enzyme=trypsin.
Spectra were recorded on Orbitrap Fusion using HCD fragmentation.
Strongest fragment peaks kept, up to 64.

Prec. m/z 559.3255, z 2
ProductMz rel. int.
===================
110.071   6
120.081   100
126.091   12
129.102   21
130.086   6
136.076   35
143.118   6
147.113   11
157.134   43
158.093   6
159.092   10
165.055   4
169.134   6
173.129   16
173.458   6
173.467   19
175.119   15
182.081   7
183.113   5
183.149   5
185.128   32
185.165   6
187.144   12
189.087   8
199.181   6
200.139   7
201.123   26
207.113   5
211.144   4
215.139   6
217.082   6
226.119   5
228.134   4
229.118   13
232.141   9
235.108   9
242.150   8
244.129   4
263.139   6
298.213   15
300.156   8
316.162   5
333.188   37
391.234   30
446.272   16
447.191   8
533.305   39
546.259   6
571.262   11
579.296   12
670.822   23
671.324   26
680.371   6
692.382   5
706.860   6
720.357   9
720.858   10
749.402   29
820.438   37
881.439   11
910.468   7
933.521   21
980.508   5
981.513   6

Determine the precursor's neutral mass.
Multiplying (m/z − 1.00728) by 2 gives a neutral mass of 1116.636 Da.

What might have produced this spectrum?
ALLAGLGMPFK 0.99

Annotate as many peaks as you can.
147.113 [y1], 391.234 [y3], 579.296 [y5], 692.382 [y6], 749.402 [y7], 820.438 [y8], 933.521 [y9], 185.128 [b2], 298.213 [b3], 129.102 [y1-H2O], 130.086 [y1-NH3], 157.134 [a2], 228.134 [internal GLG], 242.150 [internal LAG], 120.081 [imm. F]

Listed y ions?
y1, y3, y5, y6, y7, y8 and y9.